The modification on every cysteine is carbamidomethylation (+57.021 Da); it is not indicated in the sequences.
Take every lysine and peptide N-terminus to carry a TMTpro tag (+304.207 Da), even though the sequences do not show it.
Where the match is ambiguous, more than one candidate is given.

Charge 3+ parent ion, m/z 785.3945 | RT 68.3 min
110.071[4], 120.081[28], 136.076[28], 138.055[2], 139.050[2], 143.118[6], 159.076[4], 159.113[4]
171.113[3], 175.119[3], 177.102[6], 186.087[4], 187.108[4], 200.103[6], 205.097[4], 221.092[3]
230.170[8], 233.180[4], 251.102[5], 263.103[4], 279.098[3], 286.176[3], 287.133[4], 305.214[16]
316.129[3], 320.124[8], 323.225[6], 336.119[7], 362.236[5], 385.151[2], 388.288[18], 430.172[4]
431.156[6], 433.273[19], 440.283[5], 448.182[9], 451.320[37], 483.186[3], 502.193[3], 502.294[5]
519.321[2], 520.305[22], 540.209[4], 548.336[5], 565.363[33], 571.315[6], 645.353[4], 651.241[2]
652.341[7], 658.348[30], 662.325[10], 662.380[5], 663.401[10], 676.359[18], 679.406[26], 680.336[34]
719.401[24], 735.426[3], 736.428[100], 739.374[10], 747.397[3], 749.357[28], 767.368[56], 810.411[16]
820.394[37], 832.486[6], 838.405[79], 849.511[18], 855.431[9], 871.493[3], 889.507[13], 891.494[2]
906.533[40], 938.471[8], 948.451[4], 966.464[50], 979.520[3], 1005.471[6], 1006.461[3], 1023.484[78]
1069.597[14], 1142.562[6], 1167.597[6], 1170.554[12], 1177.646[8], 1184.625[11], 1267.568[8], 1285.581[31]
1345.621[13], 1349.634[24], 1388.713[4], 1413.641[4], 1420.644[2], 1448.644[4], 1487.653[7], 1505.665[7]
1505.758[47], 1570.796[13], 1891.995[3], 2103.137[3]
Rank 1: GASCSAQGFDYGLGNNK (prob. 0.99)
Mods: only the fixed ones; Chemical formula: C88[13C]14H158N24[15N]4O33S; Calculated monoisotopic mass: 2353.1618 Da; Precursor error: -0.1 ppm; Explained intensity: 79%; Backbone bonds with an ion: 16 of 16; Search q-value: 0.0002; Observed mass: 2353.162 Da; Residues the ladder does not order: none
Fragment annotation:
- y1, 451.320
- y2, 565.363
- y3, 679.406
- y4, 736.428
- y5, 849.511
- y6, 906.533
- y7, 1069.597
- y8, 1184.625
- y10, 1388.713
- b1, 362.236
- b2, 433.273
- b3, 520.305
- b4, 680.336
- b5, 767.368
- b6, 838.405
- b7, 966.464
- b8, 1023.484
- b9, 1170.554
- b10, 1285.581
- b11, 1448.644
- b12, 1505.665
- y2-NH3, 548.336
- y3-NH3, 662.380
- y4-NH3, 719.401
- y5-NH3, 832.486
- y6-NH3, 889.507
- y8-NH3, 1167.597
- y12-NH3, 1570.796
- b3-H2O, 502.294
- b4-H2O, 662.325
- b5-H2O, 749.357
- b6-H2O, 820.394
- b7-H2O, 948.451
- b8-H2O, 1005.471
- b8-NH3, 1006.461
- b10-H2O, 1267.568
- b12-H2O, 1487.653
- a4, 652.341
- a5, 739.374
- a6, 810.411
- a7, 938.471
- a9, 1142.562
- a11, 1420.644
- int. GL-CO, 143.118
- int. AS, 159.076
- int. GL, 171.113
- int. GF-CO, 177.102
- int. QG, 186.087
- int. AQ, 200.103
- int. GF, 205.097
- int. YG, 221.092
- int. DY-CO, 251.102
- int. FD, 263.103
- int. DY, 279.098
- int. SAQ, 287.133
- int. GFD, 320.124
- int. DYG, 336.119
- int. QGFD, 448.182
- int. GFDY, 483.186
- F immonium, 120.081
- Y immonium, 136.076
- tag ion, 305.214

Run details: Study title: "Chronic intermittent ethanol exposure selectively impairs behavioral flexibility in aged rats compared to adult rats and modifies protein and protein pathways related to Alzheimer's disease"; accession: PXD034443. organism=Rattus norvegicus. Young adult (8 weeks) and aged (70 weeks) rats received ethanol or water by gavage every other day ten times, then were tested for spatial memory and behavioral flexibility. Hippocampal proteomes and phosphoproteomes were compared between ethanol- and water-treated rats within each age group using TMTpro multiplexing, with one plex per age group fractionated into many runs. enzyme=trypsin. Recorded on Q Exactive HF.